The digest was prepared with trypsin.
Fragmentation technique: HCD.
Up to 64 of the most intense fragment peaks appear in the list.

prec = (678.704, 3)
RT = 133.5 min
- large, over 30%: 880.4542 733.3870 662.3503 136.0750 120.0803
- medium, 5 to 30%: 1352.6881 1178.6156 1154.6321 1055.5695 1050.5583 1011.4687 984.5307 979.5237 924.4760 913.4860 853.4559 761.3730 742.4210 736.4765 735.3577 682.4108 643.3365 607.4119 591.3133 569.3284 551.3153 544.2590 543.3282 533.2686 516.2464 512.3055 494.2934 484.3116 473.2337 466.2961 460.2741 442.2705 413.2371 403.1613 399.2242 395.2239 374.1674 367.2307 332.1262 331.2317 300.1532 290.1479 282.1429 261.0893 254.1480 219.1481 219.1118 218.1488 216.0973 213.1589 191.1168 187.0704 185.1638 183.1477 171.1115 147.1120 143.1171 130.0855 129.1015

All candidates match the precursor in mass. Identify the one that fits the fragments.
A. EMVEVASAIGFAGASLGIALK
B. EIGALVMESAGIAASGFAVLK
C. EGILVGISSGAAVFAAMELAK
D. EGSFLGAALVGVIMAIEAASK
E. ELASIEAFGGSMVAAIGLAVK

C fits best. Tally of matched b and y ions: 3 for A, 2 for B, 22 for C, 2 for D and 2 for E.

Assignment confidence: very strong
What each peak is: 120.0803 [Imm-F], 129.1015 [y1-H2O], 130.0855 [y1-NH3], 143.1171 [int(GI-CO)], 147.1120 [y1], 171.1115 [int(GI)], 185.1638 [int(LV-CO)], 187.0704 [b2], 191.1168 [int(FA-CO)], 213.1589 [int(LV)], 216.0973 [int(SGA)], 218.1488 [y2], 219.1118 [int(FA)], 261.0893 [int(ME)], 282.1429 [b3-H2O], 290.1479 [int(FAA)], 300.1532 [b3], 331.2317 [y3], 332.1262 [int(AME)], 395.2239 [b4-H2O], 403.1613 [int(AAME)], 413.2371 [b4], 460.2741 [y4], 484.3116 [a5], 494.2934 [b5-H2O], 512.3055 [b5], 551.3153 [b6-H2O], 569.3284 [b6], 591.3133 [y5], 662.3503 [y6], 682.4108 [b7], 733.3870 [y7], 880.4542 [y8], 913.4860 [b10], 979.5237 [y9], 984.5307 [b11], 1050.5583 [y10], 1055.5695 [b12], 1154.6321 [b13], 1178.6156 [y12], 1352.6881 [y14]